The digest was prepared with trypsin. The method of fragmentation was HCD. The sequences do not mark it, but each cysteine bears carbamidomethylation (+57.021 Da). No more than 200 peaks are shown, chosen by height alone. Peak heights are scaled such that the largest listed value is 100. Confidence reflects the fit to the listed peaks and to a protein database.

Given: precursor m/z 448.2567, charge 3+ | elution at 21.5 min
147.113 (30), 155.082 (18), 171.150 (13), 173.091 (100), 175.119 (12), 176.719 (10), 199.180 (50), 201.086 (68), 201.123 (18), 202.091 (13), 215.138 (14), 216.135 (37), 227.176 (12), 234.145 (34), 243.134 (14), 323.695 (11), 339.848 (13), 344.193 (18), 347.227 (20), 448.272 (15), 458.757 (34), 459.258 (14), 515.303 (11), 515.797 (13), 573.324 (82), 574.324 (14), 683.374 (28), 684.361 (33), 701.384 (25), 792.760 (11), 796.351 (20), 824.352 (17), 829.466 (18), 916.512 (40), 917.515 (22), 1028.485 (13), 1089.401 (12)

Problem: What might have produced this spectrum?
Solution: AEIISKQPELSK
Reliability: very high, 99%
Other contenders: n/a

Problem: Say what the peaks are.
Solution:
mz,ion
147.113,y1+
173.091,a2+
199.180,internal II-CO
201.086,b2+
201.123,internal IS
202.091,b2+ isotope
215.138,internal EI-CO
216.135,y2-H2O+
227.176,internal II
234.145,y2+
243.134,internal EI
344.193,internal SKQ
347.227,y3+
458.757,y8++
459.258,y8++ isotope
515.303,y9++
573.324,y5+
574.324,y5+ isotope
683.374,y6-H2O+
684.361,y6-NH3+
701.384,y6+
829.466,y7+
916.512,y8+
917.515,y8+ isotope

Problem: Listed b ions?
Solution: b2.